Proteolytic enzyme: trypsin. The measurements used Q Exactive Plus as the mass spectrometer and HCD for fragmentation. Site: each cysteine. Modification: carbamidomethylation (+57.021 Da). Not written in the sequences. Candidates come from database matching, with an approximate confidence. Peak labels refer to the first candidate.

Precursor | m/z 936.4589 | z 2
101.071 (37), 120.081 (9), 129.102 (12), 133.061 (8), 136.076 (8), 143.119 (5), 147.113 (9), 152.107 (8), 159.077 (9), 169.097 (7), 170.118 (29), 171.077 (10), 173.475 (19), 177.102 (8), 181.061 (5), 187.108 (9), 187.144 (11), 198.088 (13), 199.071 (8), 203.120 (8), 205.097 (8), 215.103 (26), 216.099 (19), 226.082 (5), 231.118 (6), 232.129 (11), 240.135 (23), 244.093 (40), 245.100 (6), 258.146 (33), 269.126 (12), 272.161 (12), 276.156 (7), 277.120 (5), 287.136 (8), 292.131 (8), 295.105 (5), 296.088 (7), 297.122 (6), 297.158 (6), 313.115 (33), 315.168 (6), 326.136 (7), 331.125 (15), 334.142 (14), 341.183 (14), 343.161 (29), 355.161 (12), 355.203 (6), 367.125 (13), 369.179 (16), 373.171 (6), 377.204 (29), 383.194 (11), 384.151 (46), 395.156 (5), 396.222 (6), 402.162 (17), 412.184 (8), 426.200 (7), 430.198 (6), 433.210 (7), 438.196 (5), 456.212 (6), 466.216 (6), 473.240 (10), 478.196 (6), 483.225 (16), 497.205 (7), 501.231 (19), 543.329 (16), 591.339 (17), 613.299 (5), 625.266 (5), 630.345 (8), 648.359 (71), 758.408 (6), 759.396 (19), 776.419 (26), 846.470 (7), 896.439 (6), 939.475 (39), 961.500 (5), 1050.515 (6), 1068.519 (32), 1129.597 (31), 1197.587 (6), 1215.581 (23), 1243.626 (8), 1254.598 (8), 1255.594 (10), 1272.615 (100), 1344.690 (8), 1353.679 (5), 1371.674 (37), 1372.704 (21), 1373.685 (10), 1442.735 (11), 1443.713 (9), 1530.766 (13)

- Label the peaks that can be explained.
  101.071 = immonium Q; 120.081 = immonium F; 129.102 = y1-H2O; 136.076 = immonium Y; 147.113 = y1; 159.077 = internal SA; 177.102 = internal GF-CO; 187.108 = a2; 198.088 = internal QS-H2O; 205.097 = internal GF; 215.103 = b2; 216.099 = internal QS; 244.093 = internal DQ; 258.146 = y2-H2O; 269.126 = internal QSA-H2O; 272.161 = internal GK[hydroxyisobutyryl]; 276.156 = y2; 277.120 = internal FE; 287.136 = internal QSA; 292.131 = internal YQ; 313.115 = internal DQS-H2O; 315.168 = a3; 326.136 = b3-NH3; 331.125 = internal DQS; 334.142 = internal GFE; 343.161 = b3; 377.204 = y3; 402.162 = internal DQSA; 412.184 = b4-H2O; 430.198 = b4; 433.210 = internal VGFE; 473.240 = a5; 478.196 = internal EYQG; 483.225 = b5-H2O; 497.205 = internal GFEY; 501.231 = b5; 591.339 = y4; 630.345 = y5-H2O; 648.359 = y5; 758.408 = y6-H2O; 759.396 = y6-NH3; 776.419 = y6; 939.475 = y7; 1050.515 = y8-H2O; 1068.519 = y8; 1197.587 = y9-H2O; 1215.581 = y9; 1254.598 = y10-H2O; 1255.594 = y10-NH3; 1272.615 = y10; 1353.679 = y11-H2O; 1371.674 = y11; 1442.735 = y12

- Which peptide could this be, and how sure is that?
  VDQSAVGFEYQGK[hydroxyisobutyryl]TEK
ID confidence: 90%

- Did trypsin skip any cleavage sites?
  Count: 0.

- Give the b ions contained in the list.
  b2, b3, b4 and b5.

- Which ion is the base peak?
  At m/z 1272.615: y10, corresponding to the last 10 residues (GFEYQGKTEK), charge 1+.

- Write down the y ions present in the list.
  y1, y2, y3, y4, y5, y6, y7, y8, y9, y10, y11 and y12.